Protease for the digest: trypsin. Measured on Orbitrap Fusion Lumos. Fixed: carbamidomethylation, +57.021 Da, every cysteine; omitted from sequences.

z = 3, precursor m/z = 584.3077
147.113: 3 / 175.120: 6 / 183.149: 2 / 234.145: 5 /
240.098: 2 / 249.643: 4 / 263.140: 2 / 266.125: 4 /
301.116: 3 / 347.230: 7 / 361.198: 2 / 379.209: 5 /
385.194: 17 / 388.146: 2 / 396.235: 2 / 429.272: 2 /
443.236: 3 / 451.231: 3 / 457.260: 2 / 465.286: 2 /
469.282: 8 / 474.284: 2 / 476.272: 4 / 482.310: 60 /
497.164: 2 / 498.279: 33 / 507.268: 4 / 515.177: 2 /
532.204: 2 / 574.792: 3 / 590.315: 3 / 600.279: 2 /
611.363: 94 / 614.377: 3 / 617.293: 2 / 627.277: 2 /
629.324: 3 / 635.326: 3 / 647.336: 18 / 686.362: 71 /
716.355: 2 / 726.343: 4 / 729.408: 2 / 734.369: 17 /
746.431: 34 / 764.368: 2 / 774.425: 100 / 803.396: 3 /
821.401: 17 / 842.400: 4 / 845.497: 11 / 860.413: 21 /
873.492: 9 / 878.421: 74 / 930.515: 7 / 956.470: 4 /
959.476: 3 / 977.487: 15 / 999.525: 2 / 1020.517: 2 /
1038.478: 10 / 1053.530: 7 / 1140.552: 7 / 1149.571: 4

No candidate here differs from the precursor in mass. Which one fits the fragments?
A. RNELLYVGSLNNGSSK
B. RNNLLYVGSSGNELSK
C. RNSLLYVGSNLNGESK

B
b and y ions matched to peaks: 2 for A, 18 for B and 3 for C.

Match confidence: confident, 99%
Peaks accounted for:
y1: 147.113
y2: 234.145
b4²⁺: 249.643
YV internal: 263.140
GNE internal: 301.116
y3: 347.230
b3: 385.194
SGNE internal: 388.146
y4: 476.272
b4: 498.279
y5: 590.315
b5: 611.363
y6-H2O: 629.324
y6: 647.336
y7-H2O: 716.355
y7: 734.369
a6: 746.431
b6: 774.425
y8-H2O: 803.396
y8: 821.401
a7: 845.497
y9-H2O: 860.413
b7: 873.492
y9: 878.421
b8: 930.515
y10-H2O: 959.476
y10: 977.487
y11: 1140.552